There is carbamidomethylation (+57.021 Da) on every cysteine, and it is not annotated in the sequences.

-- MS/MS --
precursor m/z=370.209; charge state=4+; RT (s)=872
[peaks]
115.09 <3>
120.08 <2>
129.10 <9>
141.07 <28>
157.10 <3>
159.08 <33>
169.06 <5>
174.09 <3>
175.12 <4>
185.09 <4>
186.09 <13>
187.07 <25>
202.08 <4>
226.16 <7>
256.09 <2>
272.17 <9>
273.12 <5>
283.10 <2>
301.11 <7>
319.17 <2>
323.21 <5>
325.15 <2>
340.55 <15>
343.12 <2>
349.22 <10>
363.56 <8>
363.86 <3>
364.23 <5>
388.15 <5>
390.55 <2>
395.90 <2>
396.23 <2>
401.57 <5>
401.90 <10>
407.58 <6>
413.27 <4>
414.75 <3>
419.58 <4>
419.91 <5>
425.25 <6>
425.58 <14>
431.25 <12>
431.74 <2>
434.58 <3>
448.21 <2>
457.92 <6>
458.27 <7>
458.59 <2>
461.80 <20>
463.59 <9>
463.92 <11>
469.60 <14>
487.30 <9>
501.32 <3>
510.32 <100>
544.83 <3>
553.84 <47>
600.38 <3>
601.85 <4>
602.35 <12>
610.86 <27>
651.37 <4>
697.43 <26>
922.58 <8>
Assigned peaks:
* 175.12 = y1
* 272.17 = y2
* 487.30 = y4
* 600.38 = y5
* 697.43 = y6
* 349.22 = y6(2+)
* 413.27 = y7(2+)
* 922.58 = y8
* 461.80 = y8(2+)
* 510.32 = y9(2+)
* 340.55 = y9(3+)
* 553.84 = y10(2+)
* 610.86 = y11(2+)
* 407.58 = y11(3+)
* 431.25 = y12(3+)
* 469.60 = y13(3+)
* 187.07 = b2
* 501.32 = y9-18(2+)
* 544.83 = y10-18(2+)
* 601.85 = y11-18(2+)
* 602.35 = y11-17(2+)
* 169.06 = b2-18
* 159.08 = a2
* 157.10 = internal-SP-28
* 174.09 = internal-NS-28
* 185.09 = internal-SP
* 186.09 = internal-AN
* 202.08 = internal-NS
* 226.16 = internal-PK
* 273.12 = internal-ANS
* 301.11 = internal-DAN
* 323.21 = internal-PPK
* 388.15 = internal-DANS
Peptide call: ADANSPPKPLSKPR
Conf.: very strong
Mods: none | Theoretical neutral mass: 1476.8049 Da | Intensity explained: 73% | Precursor neutral mass: 1476.807 Da | Order taken from the database: S11-K12

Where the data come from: Conditions of this sample: run type: standard. How were the ions fragmented? By HCD. Sample: chemically synthesised peptides.